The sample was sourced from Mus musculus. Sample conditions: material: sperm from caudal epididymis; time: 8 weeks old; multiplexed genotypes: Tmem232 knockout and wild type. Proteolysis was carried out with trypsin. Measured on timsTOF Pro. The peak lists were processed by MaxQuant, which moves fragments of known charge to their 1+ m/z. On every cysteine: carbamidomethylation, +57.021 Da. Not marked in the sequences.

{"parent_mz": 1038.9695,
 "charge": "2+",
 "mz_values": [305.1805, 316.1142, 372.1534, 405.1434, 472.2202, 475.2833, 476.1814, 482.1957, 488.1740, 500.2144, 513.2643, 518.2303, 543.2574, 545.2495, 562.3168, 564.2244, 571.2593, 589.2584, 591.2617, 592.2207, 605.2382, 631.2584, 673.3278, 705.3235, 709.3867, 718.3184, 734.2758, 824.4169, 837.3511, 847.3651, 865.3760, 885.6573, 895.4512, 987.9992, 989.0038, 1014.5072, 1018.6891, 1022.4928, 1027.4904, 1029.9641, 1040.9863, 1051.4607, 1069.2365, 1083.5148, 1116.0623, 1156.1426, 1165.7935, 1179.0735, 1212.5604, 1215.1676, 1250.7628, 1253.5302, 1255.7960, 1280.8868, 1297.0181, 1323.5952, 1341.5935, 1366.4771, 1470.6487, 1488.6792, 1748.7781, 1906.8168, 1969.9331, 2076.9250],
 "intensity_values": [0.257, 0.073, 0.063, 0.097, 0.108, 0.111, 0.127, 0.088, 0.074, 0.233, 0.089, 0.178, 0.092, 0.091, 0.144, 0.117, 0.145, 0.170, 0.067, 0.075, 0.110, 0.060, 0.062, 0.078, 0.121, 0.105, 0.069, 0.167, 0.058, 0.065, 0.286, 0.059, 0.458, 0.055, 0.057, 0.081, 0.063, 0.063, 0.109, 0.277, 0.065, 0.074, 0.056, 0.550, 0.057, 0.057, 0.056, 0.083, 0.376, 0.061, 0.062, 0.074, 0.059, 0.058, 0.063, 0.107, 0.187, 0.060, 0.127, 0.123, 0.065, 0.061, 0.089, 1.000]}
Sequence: LGMTDAFEEGMADFSGIASK (99%)
Modifications: none | Chemical formula: C89H137N21O32S2 | Monoisotopic mass: 2075.9180 Da | Cleavages seen: 13 of 19 | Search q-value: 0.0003 | Protein match: NK13 (Serpinb6b, O08804) | Residues: 291-310 | Organism: Mus musculus | Precursor neutral mass: 2075.924 Da | Stretches of unproven order: L1-G2, M3-D5, G16-I17, A18-K20
Peaks accounted for:
305.1805  y3
316.1142  int EEG
405.1434  int GMTD
475.2833  y5
500.2144  b5-H2O
518.2303  b5
562.3168  y6
571.2593  b6-H2O
589.2584  b6
709.3867  y7
718.3184  b7-H2O
824.4169  y8
847.3651  b8-H2O
865.3760  b8
895.4512  y9
1029.9641  precursor-H2O++
1051.4607  b10
1083.5148  y11
1212.5604  y12
1253.5302  b12
1323.5952  y13-H2O
1341.5935  y13
1470.6487  y14-H2O
1488.6792  y14
1906.8168  y18
2076.9250  precursor